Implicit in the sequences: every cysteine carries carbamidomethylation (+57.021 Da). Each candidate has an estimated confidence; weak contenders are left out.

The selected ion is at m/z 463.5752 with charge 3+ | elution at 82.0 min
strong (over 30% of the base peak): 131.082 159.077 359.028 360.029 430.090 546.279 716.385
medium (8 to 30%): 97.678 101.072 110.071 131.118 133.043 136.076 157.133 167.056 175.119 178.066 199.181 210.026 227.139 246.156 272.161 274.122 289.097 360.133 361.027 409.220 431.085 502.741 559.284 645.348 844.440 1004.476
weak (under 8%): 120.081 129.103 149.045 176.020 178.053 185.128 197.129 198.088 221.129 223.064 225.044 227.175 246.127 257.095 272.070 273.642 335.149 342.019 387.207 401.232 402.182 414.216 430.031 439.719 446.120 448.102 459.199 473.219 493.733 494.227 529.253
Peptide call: SALLCQAVHYAR
Confidence: firm
Lower-ranked matches: nothing close
Molecular formula: C60H97N19O17S | Calculated monoisotopic mass: 1387.7031 Da | Mass error: +0.5 ppm | Intensity explained: 61% | Measured neutral mass: 1387.704 Da | Order not shown by the fragments: S1-A2
Marked peaks:
ion	m/z
Imm-Q	101.072
Imm-H	110.071
a2	131.082
Imm-C(cam)	133.043
Imm-Y	136.076
AL-CO internal	157.133
b2	159.077
y1	175.119
AL internal	185.128
LL-CO internal	199.181
LL internal	227.175
LC-CO internal	246.127
y2	246.156
b3	272.161
y4(2+)	273.642
LC internal	274.122
CQ internal	289.097
CQA internal	360.133
LLC internal	387.207
LCQ internal	402.182
y3	409.220
y7-NH3(2+)	414.216
CQAV internal	459.199
LCQA internal	473.219
y8-NH3(2+)	494.227
y8(2+)	502.741
y4-NH3	529.253
y4	546.279
y9(2+)	559.284
y5	645.348
y6	716.385
y7	844.440
y8	1004.476

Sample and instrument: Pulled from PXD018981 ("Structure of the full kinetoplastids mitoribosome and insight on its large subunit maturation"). The study's record names Leishmania tarentolae and Trypanosoma cruzi cruzi. Cleavage enzyme: trypsin. The fragmentation method was HCD, and the measurements were made on Q Exactive.